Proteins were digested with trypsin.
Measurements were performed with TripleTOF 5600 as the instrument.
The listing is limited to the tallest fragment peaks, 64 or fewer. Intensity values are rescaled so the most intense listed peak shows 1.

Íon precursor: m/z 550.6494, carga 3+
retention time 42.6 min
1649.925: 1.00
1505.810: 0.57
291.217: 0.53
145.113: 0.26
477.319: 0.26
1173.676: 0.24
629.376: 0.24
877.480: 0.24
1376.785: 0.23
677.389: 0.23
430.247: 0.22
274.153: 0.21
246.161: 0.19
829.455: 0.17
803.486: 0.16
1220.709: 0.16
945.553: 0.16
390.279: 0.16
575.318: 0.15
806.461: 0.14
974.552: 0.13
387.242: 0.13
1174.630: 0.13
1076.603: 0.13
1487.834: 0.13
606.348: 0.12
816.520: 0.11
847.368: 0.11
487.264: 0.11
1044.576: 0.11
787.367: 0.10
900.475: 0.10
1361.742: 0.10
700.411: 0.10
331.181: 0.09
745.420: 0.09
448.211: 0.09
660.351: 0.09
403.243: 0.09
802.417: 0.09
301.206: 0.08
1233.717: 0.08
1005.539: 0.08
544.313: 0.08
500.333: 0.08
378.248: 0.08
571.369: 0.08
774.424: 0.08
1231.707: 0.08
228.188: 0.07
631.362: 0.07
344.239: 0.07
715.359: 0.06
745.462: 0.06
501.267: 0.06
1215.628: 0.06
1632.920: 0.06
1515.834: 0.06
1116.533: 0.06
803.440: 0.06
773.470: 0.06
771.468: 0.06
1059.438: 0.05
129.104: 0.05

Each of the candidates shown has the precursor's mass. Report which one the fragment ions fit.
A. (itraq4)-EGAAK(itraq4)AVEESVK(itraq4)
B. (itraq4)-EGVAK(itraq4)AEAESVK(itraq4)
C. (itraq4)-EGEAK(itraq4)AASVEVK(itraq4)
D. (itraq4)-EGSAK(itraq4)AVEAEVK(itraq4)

B
The b and y ions that match come to 7 for A, 13 for B, 5 for C and 4 for D.

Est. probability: 99%
Identified fragments: a1 = 246.161 | b1 = 274.153 | y1 = 291.217 | b5 2+ = 387.242 | y2 = 390.279 | b3 = 430.247 | y3 = 477.319 | int. GVAK(itraq4) = 500.333 | y4 = 606.348 | y5 = 677.389 | b5 = 773.470 | y7 = 877.480 | b8 = 1044.576 | y9 = 1220.709 | y11 = 1376.785